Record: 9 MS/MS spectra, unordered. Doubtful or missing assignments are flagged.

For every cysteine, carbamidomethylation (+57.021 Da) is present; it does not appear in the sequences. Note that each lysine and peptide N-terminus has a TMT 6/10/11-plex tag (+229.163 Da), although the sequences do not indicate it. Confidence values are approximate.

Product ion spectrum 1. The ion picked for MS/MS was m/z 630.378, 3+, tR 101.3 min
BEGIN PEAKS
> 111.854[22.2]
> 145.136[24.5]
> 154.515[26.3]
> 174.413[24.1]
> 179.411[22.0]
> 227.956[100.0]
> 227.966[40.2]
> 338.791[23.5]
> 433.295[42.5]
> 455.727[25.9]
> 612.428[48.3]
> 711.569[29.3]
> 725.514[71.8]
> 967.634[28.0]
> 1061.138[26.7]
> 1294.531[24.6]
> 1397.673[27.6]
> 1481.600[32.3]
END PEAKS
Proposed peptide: VLLGLLEISCEGK (prob. 0.85)
Formula: C79[13C]8H151N17[15N]2O24S
Calculated monoisotopic mass: 1888.1109 Da
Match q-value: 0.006
Identified fragments: 433.295 = y2, 612.428 = b4, 725.514 = b5, 967.634 = b7

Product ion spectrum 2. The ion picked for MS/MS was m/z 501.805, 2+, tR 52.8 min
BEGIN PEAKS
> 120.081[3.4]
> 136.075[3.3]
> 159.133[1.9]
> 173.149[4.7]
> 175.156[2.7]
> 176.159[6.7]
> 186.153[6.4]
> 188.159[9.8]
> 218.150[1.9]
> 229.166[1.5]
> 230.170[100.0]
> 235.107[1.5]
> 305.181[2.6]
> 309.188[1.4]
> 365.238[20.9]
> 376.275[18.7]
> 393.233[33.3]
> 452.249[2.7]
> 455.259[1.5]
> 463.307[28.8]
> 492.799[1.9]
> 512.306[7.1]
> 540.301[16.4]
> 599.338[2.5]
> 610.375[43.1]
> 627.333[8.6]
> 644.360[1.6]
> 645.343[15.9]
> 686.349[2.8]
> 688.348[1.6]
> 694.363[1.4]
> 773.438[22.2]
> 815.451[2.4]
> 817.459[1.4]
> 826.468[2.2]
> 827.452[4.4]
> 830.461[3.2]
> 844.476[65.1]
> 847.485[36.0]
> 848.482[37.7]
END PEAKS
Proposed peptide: no reliable match

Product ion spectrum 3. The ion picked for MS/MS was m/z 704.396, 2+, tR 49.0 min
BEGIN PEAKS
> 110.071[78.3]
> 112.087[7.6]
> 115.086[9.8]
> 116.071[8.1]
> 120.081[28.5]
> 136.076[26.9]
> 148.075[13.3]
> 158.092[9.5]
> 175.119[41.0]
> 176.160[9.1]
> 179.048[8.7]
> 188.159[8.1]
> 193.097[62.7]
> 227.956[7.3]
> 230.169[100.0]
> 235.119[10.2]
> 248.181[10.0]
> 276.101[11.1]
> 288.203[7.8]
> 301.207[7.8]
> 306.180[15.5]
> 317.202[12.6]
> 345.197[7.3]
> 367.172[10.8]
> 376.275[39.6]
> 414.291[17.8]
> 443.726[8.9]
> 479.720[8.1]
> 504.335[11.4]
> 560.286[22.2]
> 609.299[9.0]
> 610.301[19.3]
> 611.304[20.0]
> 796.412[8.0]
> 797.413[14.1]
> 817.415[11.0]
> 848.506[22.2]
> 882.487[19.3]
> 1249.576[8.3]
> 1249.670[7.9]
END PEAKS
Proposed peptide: no peptide assigned

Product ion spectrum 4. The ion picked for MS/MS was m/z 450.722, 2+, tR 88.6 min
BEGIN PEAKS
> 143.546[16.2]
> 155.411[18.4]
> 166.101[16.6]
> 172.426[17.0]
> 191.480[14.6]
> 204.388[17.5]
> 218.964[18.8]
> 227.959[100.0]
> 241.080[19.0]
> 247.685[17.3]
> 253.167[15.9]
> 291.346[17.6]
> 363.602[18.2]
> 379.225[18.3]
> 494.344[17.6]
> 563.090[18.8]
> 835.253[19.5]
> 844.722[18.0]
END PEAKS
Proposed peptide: no confident match

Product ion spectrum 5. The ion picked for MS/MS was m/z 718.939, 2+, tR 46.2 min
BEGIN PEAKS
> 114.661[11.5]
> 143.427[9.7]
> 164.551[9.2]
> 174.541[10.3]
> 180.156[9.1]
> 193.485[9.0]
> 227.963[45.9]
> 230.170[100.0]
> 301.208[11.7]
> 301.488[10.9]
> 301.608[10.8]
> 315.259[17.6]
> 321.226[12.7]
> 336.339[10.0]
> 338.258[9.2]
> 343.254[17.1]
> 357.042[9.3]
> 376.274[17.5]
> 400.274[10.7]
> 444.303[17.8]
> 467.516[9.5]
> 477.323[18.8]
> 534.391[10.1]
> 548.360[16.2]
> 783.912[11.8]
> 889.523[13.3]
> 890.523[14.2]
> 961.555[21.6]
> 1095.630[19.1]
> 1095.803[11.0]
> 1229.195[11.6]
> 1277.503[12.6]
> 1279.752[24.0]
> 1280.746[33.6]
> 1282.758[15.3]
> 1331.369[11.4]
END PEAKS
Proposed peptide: ITTTTAAATK (prob. 0.85)
Formula: C57[13C]8H115N13[15N]2O20
Calculated monoisotopic mass: 1435.8652 Da
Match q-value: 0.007
Identified fragments: 376.274 = y1, 477.323 = y2, 548.360 = y3, 343.254 = b1, 444.303 = b2, 889.523 = b7, 315.259 = a1, 230.170 = cleaved tag, 890.523 = b7 iso1

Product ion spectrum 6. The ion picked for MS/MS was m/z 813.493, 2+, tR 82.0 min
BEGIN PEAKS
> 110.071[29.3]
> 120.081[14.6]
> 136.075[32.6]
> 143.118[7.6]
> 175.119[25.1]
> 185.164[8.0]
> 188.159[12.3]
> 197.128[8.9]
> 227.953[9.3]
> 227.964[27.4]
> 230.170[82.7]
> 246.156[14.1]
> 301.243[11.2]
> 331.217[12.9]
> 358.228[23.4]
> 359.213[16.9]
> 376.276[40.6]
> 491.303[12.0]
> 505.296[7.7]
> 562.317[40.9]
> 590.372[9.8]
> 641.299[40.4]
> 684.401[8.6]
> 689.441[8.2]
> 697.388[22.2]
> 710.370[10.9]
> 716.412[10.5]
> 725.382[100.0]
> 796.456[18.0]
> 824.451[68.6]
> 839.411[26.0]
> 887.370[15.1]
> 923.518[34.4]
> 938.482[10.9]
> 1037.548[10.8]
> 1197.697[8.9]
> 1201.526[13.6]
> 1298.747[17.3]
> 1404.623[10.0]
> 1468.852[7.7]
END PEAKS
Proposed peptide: VTAQSIIPGILER (prob. 0.55)
Identified fragments: 175.119 = y1, 684.401 = y6, 716.412 = b5, 301.243 = a1, 230.170 = cleaved tag

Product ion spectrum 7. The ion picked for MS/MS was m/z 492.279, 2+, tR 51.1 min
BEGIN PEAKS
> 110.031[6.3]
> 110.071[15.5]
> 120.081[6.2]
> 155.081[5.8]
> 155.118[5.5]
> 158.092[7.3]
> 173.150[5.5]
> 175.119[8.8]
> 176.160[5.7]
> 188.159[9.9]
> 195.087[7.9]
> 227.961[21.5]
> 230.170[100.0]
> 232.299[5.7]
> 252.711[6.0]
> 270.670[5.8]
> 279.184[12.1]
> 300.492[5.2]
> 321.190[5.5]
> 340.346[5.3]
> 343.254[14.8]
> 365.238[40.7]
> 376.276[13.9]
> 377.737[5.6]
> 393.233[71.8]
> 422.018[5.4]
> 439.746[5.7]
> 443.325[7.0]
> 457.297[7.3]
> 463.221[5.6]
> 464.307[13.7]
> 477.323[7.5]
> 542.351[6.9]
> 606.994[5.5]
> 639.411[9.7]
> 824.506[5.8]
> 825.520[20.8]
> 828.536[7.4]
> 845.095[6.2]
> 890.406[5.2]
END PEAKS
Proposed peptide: unassigned

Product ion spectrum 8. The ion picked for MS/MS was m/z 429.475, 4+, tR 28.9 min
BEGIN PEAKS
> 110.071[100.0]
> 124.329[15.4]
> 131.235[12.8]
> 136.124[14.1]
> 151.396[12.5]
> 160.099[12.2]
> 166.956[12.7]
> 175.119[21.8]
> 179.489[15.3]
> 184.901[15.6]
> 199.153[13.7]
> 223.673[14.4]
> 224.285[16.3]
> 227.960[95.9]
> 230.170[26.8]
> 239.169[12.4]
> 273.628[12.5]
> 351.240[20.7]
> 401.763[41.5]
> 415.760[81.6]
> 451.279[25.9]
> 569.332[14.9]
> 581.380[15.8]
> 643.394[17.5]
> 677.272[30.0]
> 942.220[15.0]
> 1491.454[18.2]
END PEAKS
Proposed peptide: KNEAHEDEER (prob. 0.80)
Identified fragments: 175.119 = y1, 677.272 = y5, 351.240 = b2++, 415.760 = b3++, 451.279 = b4++, 110.071 = imm(H), 230.170 = cleaved tag

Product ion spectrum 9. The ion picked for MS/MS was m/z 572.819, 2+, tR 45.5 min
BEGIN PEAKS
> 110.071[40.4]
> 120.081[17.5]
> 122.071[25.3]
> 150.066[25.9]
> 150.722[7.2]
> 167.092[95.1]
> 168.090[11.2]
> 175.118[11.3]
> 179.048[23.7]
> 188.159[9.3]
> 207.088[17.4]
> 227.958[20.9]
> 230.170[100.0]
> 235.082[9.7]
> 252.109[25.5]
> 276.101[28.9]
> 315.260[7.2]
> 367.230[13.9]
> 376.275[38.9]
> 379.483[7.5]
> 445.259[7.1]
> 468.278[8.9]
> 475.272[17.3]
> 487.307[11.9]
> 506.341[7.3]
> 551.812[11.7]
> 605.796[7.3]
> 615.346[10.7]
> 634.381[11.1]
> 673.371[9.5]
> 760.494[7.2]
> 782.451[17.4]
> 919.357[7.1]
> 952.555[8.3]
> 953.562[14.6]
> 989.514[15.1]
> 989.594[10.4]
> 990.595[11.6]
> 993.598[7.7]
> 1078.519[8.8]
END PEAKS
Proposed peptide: no confident match

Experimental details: Source species: Drosophila melanogaster. The study asks how the Cul4-DDB1 substrate receptor BRWD3 controls H3K4 methylation in Drosophila. Anti-HA immunoprecipitates from embryos expressing BRWD3-HA and from Oregon-R control embryos (three biological replicates each) were TMT-labelled, pooled and analysed together to find BRWD3 interactors. The digesting enzyme was trypsin. Mass spectrometer Orbitrap Fusion, fragmentation HCD.